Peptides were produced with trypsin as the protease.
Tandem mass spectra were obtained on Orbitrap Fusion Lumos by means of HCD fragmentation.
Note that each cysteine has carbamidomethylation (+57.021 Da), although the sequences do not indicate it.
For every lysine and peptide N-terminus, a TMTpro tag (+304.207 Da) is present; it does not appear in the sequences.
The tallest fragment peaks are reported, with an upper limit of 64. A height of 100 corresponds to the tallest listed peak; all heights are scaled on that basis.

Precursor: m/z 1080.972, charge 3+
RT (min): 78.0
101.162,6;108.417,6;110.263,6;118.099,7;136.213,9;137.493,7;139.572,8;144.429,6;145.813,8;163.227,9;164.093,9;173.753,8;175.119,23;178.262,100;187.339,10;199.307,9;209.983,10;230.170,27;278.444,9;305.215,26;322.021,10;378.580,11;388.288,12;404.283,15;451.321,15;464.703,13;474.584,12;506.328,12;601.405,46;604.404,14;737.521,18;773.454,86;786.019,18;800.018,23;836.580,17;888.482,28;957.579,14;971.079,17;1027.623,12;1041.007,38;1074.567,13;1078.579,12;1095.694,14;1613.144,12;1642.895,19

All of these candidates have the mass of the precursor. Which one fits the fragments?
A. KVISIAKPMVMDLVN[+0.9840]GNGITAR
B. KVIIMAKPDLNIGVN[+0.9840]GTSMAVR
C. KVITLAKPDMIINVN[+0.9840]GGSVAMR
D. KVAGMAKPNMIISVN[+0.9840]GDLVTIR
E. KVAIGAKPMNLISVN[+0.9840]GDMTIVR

Answer: D
Per candidate, the matched b and y ions number 3 for A, 3 for B, 3 for C, 12 for D and 3 for E.

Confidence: secure, 99%
Assigned peaks: 773.454: y7, 601.405: y5, 888.482: y8, 305.215: tag ion, 175.119: y1, 800.018: b7^2, 1642.895: y15, 737.521: b1, 971.079: b10^2, 836.580: b2, 1095.694: b5, 1074.567: y10, 1027.623: b11^2